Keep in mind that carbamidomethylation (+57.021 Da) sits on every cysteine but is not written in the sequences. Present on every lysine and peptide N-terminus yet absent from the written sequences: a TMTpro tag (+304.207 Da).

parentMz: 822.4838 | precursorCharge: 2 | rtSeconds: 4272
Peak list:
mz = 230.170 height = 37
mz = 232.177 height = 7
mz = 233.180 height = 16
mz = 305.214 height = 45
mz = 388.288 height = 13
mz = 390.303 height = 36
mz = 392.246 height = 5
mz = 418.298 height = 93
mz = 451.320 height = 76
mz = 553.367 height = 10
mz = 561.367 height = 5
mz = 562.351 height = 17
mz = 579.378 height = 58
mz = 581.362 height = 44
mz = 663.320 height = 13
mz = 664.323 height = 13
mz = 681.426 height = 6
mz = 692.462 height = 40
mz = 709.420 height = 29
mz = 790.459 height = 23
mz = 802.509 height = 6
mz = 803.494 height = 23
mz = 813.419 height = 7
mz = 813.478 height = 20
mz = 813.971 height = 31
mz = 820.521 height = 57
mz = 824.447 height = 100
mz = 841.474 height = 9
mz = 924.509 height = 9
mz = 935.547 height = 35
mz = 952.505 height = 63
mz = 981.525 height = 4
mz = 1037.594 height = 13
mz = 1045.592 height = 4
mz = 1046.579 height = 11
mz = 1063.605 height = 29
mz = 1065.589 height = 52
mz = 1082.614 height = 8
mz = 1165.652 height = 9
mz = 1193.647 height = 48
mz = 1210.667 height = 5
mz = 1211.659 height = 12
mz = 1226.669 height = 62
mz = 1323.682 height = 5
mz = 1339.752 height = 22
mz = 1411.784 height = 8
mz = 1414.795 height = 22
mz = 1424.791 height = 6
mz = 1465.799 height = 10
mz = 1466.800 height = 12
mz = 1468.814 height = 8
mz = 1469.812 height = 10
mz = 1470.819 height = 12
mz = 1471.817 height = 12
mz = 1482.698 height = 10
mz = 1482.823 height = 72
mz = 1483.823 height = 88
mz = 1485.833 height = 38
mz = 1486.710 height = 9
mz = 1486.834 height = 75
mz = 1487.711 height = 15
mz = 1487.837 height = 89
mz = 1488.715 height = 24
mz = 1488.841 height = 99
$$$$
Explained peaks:
mz,ion
451.320,y1
579.378,y2
692.462,y3
820.521,y4
935.547,y5
1063.605,y6
1226.669,y7
418.298,b1
581.362,b2
709.420,b3
824.447,b4
952.505,b5
1065.589,b6
1193.647,b7
561.367,y2-H2O
562.351,y2-NH3
802.509,y4-H2O
803.494,y4-NH3
1045.592,y6-H2O
1046.579,y6-NH3
390.303,a1
553.367,a2
681.426,a3
924.509,a5
1037.594,a6
1165.652,a7
813.478,parent-H2O 2+
813.971,parent-NH3 2+
305.214,intact tag
Top candidate: LYQDQLQK (prob. 0.99)
PTMs: only the fixed ones
Mass error: -0.5 ppm
Explained intensity: 56%
Bonds covered: 7 of 7
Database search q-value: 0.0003
Protein match: Torsin-1B (TOR1B, O14657)
Organism: Homo sapiens
Residues whose order the peaks leave open: none

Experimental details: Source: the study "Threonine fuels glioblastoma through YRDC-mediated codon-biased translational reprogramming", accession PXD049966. Sample species: Homo sapiens. Experimental condition: strain: GSC456; material: glioblastoma stem cells; health: glioblastoma; fraction: 04. The sample was digested using trypsin. Instrument = Orbitrap Fusion Lumos; fragmentation = HCD.